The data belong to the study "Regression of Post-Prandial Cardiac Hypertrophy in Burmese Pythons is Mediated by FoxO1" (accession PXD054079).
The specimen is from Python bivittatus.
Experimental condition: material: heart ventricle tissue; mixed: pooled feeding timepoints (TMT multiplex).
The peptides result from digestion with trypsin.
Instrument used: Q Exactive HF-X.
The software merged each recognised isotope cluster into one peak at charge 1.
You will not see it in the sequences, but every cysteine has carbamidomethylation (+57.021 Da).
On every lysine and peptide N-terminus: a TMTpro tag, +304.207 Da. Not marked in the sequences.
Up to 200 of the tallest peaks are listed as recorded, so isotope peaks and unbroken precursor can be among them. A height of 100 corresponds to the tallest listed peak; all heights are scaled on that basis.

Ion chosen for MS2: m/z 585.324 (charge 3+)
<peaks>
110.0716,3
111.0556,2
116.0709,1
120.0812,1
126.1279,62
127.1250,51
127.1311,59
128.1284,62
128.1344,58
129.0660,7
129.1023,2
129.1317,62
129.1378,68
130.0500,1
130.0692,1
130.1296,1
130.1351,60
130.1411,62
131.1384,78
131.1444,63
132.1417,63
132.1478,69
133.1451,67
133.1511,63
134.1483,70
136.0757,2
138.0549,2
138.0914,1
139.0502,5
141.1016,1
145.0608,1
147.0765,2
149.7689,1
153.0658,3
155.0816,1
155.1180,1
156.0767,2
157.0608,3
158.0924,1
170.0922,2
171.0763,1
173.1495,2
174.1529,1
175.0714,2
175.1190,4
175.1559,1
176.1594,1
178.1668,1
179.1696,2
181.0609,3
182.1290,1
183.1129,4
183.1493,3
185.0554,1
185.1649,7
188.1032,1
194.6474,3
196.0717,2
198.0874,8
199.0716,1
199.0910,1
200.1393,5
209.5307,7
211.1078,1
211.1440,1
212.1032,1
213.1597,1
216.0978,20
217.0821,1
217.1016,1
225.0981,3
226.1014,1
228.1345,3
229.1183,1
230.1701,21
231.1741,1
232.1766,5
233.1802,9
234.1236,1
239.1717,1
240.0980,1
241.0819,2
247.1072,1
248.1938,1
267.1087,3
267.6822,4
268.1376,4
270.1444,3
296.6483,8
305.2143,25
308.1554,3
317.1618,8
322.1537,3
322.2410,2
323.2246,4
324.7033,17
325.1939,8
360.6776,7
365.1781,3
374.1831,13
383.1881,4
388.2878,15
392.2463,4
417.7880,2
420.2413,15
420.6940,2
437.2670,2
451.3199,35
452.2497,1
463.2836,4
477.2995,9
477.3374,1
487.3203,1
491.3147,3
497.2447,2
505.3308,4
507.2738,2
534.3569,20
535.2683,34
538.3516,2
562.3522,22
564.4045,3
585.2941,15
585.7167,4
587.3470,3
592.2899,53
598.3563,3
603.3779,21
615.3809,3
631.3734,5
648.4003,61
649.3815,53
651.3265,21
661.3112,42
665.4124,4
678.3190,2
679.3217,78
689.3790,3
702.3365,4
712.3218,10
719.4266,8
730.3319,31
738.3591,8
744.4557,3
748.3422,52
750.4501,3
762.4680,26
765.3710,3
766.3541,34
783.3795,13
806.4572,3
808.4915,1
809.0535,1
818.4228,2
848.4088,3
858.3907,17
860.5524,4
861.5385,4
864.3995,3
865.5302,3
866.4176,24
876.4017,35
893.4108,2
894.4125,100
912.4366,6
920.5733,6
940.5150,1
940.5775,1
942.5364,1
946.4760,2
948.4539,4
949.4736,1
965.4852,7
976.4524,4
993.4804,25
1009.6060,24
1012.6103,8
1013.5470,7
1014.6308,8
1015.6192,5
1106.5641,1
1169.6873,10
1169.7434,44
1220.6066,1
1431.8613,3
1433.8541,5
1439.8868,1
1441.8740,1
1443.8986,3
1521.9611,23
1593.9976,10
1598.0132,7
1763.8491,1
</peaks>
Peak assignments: 894.4125 = b6; 679.3217 = b4; 131.1384 = tag reporter; 134.1483 = tag reporter; 132.1478 = tag reporter; 129.1378 = tag reporter; 133.1451 = tag reporter; 131.1444 = tag reporter; 133.1511 = tag reporter; 132.1417 = tag reporter; 126.1279 = tag reporter; 128.1284 = tag reporter; 130.1411 = tag reporter; 129.1317 = tag reporter; 648.4003 = y3; 130.1351 = tag reporter; 127.1311 = tag reporter; 128.1344 = tag reporter; 592.2899 = b3; 748.3422 = b5-H2O; 127.1250 = tag reporter; 661.3112 = b4-H2O; 876.4017 = b6-H2O; 451.3199 = y1; 766.3541 = b5; 535.2683 = b2; 993.4804 = b7; 305.2143 = tag ion; 866.4176 = a6; 651.3265 = a4; 534.3569 = y2; 216.0978 = SQ internal; 324.7033 = y3²⁺; 420.2413 = b1; 198.0874 = NT(-h2o) internal; 738.3591 = a5; 965.4852 = a7; 185.1649 = VI-CO internal; 631.3734 = y3-NH3; 200.1393 = QV-CO internal; 392.2463 = a1; 860.5524 = y5; 976.4524 = b7-NH3; 267.6822 = y2²⁺; 228.1345 = QV internal; 157.0608 = SS-H2O internal; 744.4557 = y4-NH3; 175.0714 = SS internal; 507.2738 = a2; 170.0922 = NT(-h2o)-CO internal; 147.0765 = SS-CO internal; 1106.5641 = b8; 213.1597 = VI internal; 1220.6066 = b9; 130.1296 = tag reporter; 217.1016 = SQ internal M+1; 199.0910 = NT(-h2o) internal M+1; 188.1032 = SQ-CO internal; 145.0608 = GS internal
Putative peptide: DDGSSQVINT(-h2o)K (fairly high)
Mods: dehydration on T10; Calculated monoisotopic mass: 1752.9503 Da; Explained intensity: 72%; Bond coverage: 10 of 10; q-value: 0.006; Protein: Dihydrolipoyl dehydrogenase (DLD, A0A9F5JBR0); Protein positions: 160-170; Organism: Python bivittatus; Measured neutral mass: 1752.950 Da